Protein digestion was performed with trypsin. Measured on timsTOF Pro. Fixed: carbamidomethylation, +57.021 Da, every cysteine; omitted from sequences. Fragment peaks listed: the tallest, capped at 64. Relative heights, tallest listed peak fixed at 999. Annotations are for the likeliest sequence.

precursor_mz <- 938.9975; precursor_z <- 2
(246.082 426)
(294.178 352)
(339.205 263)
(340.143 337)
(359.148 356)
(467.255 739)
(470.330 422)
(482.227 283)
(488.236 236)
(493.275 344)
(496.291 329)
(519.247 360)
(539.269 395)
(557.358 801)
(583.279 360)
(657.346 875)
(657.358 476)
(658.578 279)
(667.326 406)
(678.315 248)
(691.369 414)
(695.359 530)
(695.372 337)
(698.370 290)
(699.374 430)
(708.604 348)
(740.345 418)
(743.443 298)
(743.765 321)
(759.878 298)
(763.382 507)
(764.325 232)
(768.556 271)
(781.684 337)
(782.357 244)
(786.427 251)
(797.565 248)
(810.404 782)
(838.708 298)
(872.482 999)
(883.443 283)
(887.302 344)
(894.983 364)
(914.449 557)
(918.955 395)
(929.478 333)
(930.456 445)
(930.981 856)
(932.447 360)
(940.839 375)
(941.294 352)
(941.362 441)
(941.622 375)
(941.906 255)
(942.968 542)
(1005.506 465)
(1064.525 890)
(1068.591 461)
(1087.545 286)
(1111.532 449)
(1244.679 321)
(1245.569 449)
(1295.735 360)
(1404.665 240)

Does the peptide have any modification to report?
Modifications to report: none.

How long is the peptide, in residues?
Number of residues: 16.

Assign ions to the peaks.
470.330 -> y4, 557.358 -> y5 +S, 743.443 -> y6 +W, 872.482 -> y7 +E, 1068.591 -> y9 +PV, 1295.735 -> y11 +IN, 339.205 -> b3 +PQL, 467.255 -> b4 +Q, 695.372 -> b6 +DI

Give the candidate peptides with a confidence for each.
1. PQLQDINPVEWSPILK (almost certain)

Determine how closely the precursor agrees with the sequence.
The calculated m/z is 939.0120, so the error is -15.4 ppm.

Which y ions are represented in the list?
y4, y5, y6, y7, y9 and y11.

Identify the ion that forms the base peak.
The peak at m/z 872.482 belongs to y7, i.e. the last 7 residues (EWSPILK), charge 1+.